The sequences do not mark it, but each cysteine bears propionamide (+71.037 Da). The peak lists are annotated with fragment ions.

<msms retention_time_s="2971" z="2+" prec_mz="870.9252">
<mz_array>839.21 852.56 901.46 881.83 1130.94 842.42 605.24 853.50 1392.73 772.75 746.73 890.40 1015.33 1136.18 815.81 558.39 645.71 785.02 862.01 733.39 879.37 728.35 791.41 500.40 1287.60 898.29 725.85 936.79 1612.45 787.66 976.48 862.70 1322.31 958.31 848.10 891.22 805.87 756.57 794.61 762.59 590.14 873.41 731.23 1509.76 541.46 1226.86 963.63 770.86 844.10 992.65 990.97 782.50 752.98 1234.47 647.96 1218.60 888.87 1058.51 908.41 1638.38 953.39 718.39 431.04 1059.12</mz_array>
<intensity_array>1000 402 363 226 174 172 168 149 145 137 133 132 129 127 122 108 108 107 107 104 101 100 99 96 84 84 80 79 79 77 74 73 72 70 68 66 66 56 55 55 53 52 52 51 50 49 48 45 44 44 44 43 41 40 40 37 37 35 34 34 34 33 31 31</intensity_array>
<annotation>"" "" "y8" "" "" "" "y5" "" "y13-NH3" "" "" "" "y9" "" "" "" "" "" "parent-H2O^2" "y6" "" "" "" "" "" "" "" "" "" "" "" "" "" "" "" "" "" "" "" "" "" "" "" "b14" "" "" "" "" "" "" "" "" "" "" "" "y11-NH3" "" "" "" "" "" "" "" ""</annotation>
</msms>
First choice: AFISSGYNPAKPM(ox)EGR
Confidence: 0.90
Modified residues: oxidation on M13; Elemental formula: C76H117N21O24S; Theoretical neutral mass: 1739.8301 Da; Species: Desulfovibrio falkowii; Observed mass: 1739.836 Da

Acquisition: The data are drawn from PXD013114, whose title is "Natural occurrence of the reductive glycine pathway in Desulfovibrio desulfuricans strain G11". The sample is from Desulfovibrio falkowii. Sample conditions: strain: G11 (DSM 7057); material: cells; medium: heterotrophic (acetate/H2/CO2/sulphate); time: late exponential phase. The proteins were cleaved with trypsin. The mass spectrometer used was LTQ Orbitrap, with CID as the fragmentation method. The fragment scans are low resolution (about ±0.5 m/z).